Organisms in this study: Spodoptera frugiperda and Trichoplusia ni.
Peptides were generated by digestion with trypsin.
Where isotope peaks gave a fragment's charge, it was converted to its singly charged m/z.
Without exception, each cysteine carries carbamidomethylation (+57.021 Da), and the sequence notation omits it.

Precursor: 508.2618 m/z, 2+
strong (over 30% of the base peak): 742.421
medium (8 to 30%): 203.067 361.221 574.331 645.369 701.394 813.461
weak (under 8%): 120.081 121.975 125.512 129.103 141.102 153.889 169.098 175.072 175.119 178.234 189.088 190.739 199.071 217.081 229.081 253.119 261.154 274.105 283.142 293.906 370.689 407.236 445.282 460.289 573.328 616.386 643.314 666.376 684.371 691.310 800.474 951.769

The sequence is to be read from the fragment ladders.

Precursor m/z 508.2618, charge 2+, neutral mass 1014.509 Da.

y ions, from the C-terminus, starting at water plus a proton (19.018):
y1 175.119: +156.101 = R
y3 361.221: +186.102 = a mass that would fit S + V
y4 460.289: +99.068 = V
y5 574.331: +114.042 = N
y6 645.369: +71.038 = A
y7 742.421: +97.052 = P
y8 813.461: +71.040 = A
MH+ exceeds the last y ion by 202.06, corresponding to a mass that would fit D + S

b-ion series, N-terminus onward, starting at 1.007 (a proton):
b2 203.067: +202.060 = a mass that would fit A + M, or D + S
b3 274.105: +71.038 = A

That gives [gap 202.060]APANV[gap 186.102]R; these steps do not settle the rest.

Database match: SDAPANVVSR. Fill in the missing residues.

202.060 Da is SD, whose residues add up to 202.059.
186.102 Da is VS, whose residues add up to 186.100.
The peptide's calculated mass is 1014.509 Da.

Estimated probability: 99%
Identified fragments:
- 175.119: y1
- 361.221: y3
- 460.289: y4
- 574.331: y5
- 645.369: y6
- 742.421: y7
- 813.461: y8
- 407.236: y8++
- 203.067: b2
- 274.105: b3
- 175.072: a2
- 141.102: int. AP-CO
- 169.098: int. AP
- 283.142: int. PAN